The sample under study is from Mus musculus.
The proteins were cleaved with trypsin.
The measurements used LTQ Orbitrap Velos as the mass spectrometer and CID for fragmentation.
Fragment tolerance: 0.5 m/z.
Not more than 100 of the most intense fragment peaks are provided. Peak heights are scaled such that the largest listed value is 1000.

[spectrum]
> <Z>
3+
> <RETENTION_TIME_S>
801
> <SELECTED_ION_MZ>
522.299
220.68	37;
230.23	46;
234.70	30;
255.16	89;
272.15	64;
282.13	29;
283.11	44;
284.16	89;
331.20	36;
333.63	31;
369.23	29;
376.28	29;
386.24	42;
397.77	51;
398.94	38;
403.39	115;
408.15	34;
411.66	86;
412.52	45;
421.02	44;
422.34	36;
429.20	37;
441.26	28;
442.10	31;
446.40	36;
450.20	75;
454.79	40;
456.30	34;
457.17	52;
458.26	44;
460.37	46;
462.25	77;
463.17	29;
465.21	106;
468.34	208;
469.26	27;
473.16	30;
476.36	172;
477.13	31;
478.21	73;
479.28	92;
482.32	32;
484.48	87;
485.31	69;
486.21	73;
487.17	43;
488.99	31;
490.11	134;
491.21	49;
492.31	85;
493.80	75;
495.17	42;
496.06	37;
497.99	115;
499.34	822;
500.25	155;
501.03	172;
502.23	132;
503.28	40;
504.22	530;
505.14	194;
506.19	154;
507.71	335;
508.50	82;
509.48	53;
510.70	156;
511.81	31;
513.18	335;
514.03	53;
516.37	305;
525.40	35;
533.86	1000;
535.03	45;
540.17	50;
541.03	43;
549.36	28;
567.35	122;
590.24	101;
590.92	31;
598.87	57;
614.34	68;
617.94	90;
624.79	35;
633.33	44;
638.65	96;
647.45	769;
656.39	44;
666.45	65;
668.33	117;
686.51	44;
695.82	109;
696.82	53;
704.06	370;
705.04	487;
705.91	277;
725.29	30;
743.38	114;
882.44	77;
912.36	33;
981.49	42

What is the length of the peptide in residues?
Number of residues: 11.

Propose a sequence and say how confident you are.
[+229.1629]-THVVREDLNPR
Probability correct: 99%
Alternative assignments: none

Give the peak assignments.
255.16 y2-17; 272.15 y2; 284.16 b3^2; 331.20 b1; 386.24 y3; 411.66 b5^2; 468.34 b2; 469.26 b2 M+1; 476.36 b6^2; 499.34 y4; 500.25 y4 M+1; 516.37 precursor-18^3; 533.86 b7^2; 567.35 b3; 590.24 b8^2; 614.34 y5; 617.94 y10^2; 647.45 b9^2; 666.45 b4; 695.82 b10^2; 743.38 y6

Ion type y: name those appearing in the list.
y2, y3, y4, y5, y6 and y10.

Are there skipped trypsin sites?
Yes, 1; the enzyme did not cut after R5.